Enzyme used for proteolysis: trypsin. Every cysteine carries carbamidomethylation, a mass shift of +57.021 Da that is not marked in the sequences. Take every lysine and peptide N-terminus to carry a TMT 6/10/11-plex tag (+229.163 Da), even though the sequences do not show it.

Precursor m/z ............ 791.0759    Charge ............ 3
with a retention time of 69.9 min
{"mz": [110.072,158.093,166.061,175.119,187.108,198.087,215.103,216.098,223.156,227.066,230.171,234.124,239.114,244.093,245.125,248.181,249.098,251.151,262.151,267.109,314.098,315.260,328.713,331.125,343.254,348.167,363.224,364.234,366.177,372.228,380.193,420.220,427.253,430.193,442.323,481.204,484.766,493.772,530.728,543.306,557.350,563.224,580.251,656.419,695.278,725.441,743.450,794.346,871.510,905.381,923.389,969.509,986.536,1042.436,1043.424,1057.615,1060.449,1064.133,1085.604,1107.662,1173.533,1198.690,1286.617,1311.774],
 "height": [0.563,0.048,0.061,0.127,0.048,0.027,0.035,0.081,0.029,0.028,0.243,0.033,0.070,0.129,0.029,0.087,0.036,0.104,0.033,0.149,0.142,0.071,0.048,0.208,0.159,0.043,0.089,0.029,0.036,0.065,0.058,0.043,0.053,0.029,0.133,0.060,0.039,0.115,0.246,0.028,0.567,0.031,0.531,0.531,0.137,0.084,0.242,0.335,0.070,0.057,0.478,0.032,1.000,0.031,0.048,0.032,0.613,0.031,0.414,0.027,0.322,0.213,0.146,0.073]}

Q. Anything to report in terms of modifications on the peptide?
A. No modification to report.

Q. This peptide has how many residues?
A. A total of 19 residues.

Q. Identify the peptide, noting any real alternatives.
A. LVDVSQDVIIHEVDCGTSR
Certainty: confident, 99%
Next best: none close

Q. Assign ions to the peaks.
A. 175.119 y1; 262.151 y2; 420.220 y4; 580.251 y5; 695.278 y6; 794.346 y7; 923.389 y8; 1060.449 y9; 530.728 y9++; 1173.533 y10; 1286.617 y11; 343.254 b1; 442.323 b2; 557.350 b3; 656.419 b4; 743.450 b5; 871.510 b6; 986.536 b7; 1085.604 b8; 1198.690 b9; 1311.774 b10; 158.093 y1-NH3; 245.125 y2-NH3; 563.224 y5-NH3; 905.381 y8-H2O; 1042.436 y9-H2O; 1043.424 y9-NH3; 725.441 b5-H2O; 969.509 b7-NH3; 315.260 a1; 1057.615 a8; 187.108 int. VS; 198.087 int. SQ-H2O; 215.103 int. VD; 216.098 int. SQ; 223.156 int. IH-CO; 239.114 int. HE-CO; 244.093 int. QD; 249.098 int. HE-H2O; 251.151 int. IH; 267.109 int. HE; 331.125 int. SQD; 348.167 int. HEV-H2O; 364.234 int. IIH; 366.177 int. HEV; 380.193 int. IHE; 430.193 int. DVSQ; 481.204 int. HEVD; 110.072 immonium H; 230.171 whole tag

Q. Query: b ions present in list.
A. b1, b2, b3, b4, b5, b6, b7, b8, b9 and b10.